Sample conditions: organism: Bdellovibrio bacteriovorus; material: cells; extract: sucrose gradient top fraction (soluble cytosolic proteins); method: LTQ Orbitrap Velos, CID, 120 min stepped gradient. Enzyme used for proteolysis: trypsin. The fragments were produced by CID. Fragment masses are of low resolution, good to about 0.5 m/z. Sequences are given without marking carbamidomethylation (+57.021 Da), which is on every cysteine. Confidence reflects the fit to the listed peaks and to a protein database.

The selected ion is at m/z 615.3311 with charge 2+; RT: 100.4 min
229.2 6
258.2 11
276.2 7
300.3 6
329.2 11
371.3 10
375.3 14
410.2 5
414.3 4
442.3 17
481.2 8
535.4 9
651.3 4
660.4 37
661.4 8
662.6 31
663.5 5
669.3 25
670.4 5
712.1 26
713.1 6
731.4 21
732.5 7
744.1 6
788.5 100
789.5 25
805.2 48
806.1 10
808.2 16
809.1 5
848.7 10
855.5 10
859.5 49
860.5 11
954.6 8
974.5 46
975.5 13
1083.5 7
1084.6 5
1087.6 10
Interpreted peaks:
y(2): 276.2
y(3): 375.3
y(5): 660.4
y(6): 731.4
y(7): 788.5
y(8): 859.5
y(9): 974.5
y(10): 1087.6
b(4): 371.3
b(5): 442.3
b(8): 669.3
b(9): 855.5
b(10): 954.6
b(11): 1083.5
y(2)-H2O: 258.2
y(10)-H2O^2: 535.4
b(6)-H2O: 481.2
b(8)-H2O: 651.3
a(5): 414.3
y(5) iso1: 661.4
b(8) iso1: 670.4
y(6) iso1: 732.5
y(7) iso1: 789.5
y(8) iso1: 860.5
y(9) iso1: 975.5
b(11) iso1: 1084.6
Possible peptides:
* AALDAGAVWVEK - almost certain, 99%
Modifications: none
Theoretical neutral mass: 1228.6452 Da
Error: +2.0 ppm
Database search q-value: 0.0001
Protein match: Acyl-coenzyme A dehydrogenase (B9G79_08260, A0A1Z3N7Y6)
Taxon: Bdellovibrio bacteriovorus
Observed mass: 1228.648 Da
Stretches of unproven order: none